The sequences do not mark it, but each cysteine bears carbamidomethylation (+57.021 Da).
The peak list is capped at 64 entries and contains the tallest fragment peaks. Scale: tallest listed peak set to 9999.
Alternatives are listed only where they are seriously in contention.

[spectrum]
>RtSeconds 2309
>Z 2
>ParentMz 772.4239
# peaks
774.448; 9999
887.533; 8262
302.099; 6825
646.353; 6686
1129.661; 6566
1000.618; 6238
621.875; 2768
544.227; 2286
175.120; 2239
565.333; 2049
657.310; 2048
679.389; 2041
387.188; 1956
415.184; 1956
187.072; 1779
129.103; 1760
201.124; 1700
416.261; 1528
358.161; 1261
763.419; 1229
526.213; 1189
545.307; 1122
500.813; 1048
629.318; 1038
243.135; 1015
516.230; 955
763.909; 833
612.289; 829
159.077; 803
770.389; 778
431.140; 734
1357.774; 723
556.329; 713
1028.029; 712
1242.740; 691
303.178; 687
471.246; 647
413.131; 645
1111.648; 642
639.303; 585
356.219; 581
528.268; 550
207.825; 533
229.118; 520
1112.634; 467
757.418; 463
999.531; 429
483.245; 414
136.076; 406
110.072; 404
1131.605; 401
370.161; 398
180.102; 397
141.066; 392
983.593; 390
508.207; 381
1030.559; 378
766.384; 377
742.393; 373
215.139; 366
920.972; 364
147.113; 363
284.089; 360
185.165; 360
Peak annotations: 175.120: y1 +R; 303.178: y2 +Q; 416.261: y3 +L; 545.307: y4 +E; 646.353: y5 +T; 774.448: y6 +K; 887.533: y7 +L; 1000.618: y8 +L; 500.813: y8^2; 1129.661: y9 +E; 565.333: y9^2; 1242.740: y10 +I; 621.875: y10^2; 1357.774: y11 +D; 679.389: y11^2; 187.072: b2 +GE; 302.099: b3 +D; 415.184: b4 +I; 544.227: b5 +E; 657.310: b6 +L; 770.389: b7 +L; 999.531: b9 +KT; 757.418: y6-17; 983.593: y8-17; 1111.648: y9-18; 1112.634: y9-17; 556.329: y9-18^2; 284.089: b3-18; 526.213: b5-18; 639.303: b6-18; 159.077: a2; 387.188: a4; 516.230: a5; 629.318: a6; 763.419: parent-18^2; 763.909: parent-17^2; 201.124: internal DI-28; 215.139: internal IE-28; 229.118: internal DI; 243.135: internal IE; 356.219: internal IEL; 358.161: internal EDI; 471.246: internal DIEL
Peptide matches: {"GEDIELLKTELQR": "99%"}
Molecular formula: C66H114N18O24
Theoretical neutral mass: 1542.8253 Da
Intensity explained: 89%
Bonds covered: 11 of 12
Protein match: Small ribosomal subunit protein uS3 (rpsC, A0A106DIP4)
Location: 81-93
Measured neutral mass: 1542.833 Da
Residues whose order the peaks leave open: G1-E2

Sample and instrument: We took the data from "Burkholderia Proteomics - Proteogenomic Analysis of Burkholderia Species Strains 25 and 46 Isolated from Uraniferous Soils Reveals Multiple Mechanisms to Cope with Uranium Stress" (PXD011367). In terms of species, the sample is from Burkholderia sp. H5.7(2011). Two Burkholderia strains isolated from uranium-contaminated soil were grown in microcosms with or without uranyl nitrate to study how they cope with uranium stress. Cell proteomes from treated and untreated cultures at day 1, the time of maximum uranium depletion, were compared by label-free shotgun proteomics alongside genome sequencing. The sample: strain: SRS-46; genome: SAMN08567954; material: cells; treatment: untreated (no uranium); dose: 0 µM uranium; time: 1 day; medium: 4 M medium with 0.04% yeast extract. The proteins were cleaved with trypsin. These spectra were measured on Q Exactive.